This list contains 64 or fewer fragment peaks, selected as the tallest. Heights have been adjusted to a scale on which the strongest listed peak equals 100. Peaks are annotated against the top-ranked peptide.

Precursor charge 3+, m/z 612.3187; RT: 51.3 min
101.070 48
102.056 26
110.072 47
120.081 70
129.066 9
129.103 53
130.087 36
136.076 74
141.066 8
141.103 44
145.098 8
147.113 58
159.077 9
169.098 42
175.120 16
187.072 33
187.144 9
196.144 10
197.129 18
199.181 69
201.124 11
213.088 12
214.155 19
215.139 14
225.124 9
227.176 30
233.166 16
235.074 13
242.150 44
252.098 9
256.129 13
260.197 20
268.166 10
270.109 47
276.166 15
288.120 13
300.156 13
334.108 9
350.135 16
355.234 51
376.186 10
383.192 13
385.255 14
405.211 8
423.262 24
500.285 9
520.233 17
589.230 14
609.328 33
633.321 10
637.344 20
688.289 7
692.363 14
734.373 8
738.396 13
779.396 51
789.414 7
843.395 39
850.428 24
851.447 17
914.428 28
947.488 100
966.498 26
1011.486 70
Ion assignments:
ion	m/z
immonium F	120.081
y8-NH3	1011.486
immonium H	110.072
b2	187.072
a1	102.056
y4	520.233
y1	175.120
y2	276.166
b3	300.156
y5	633.321
a2	159.077
y6	734.373
y3	405.211
b7-H2O	789.414
Likeliest peptide: EGLIHKEFFTIDETR 99%
Modified residues: none; Error: +4.4 ppm; Intensity explained: 21%; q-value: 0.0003; Source protein: ABC transporter, solute-binding protein (FUT82_03370, A0A0B7GUR3); Location: 300-314; Measured neutral mass: 1833.934 Da; Residues the ladder does not order: E1-G2, I4-F9
Looks chimeric with: ILQLGETAPASM[Oxidation]GEYLK (3+), giving y1 147.113, b2 227.176, y2 260.197, b3 355.234, y3 423.262, y5 609.328, y7 843.395, y8 914.428

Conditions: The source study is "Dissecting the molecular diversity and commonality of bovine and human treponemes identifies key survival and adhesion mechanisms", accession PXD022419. Recorded for this sample: material: cell pellet. Protein cleavage by trypsin. Source instrument: Q Exactive.